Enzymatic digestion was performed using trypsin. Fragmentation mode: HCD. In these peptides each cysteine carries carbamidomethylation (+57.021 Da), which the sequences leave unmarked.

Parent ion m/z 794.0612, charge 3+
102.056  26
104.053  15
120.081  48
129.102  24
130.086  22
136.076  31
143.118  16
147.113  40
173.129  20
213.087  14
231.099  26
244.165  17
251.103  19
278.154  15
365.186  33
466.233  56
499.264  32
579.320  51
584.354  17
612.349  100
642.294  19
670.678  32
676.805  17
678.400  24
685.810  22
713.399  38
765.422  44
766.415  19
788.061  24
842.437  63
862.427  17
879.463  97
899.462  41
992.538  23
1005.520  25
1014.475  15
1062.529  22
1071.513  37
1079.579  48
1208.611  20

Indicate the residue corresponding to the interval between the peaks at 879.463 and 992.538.
The gap equals 113.075 and corresponds to leucine or isoleucine (L/I), which has a residue mass of 113.084.

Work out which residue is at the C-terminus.
The residue is lysine (K).

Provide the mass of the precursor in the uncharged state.
2379.162 Da, where the mass equals 3 times (m/z − 1.00728).

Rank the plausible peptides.
DRNIITEGN[Deamidated]GTESLNSVITSMK
Match probability: 0.99
Competing matches: none found

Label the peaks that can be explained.
- 102.056: imm. E
- 104.053: imm. M
- 129.102: y1-H2O
- 130.086: y1-NH3
- 147.113: y1
- 213.087: internal TE-H2O
- 231.099: internal TE
- 278.154: y2
- 365.186: y3
- 466.233: y4
- 499.264: b4
- 579.320: y5
- 584.354: a5
- 612.349: b5
- 642.294: b12-H2O++
- 685.810: b13-H2O++
- 713.399: b6
- 765.422: y7
- 788.061: prec-H2O+++
- 842.437: b7
- 862.427: y8-NH3
- 879.463: y8
- 899.462: b8
- 992.538: y9
- 1014.475: b9
- 1071.513: b10
- 1079.579: y10
- 1208.611: y11

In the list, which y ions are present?
y1, y2, y3, y4, y5, y7, y8, y9, y10 and y11.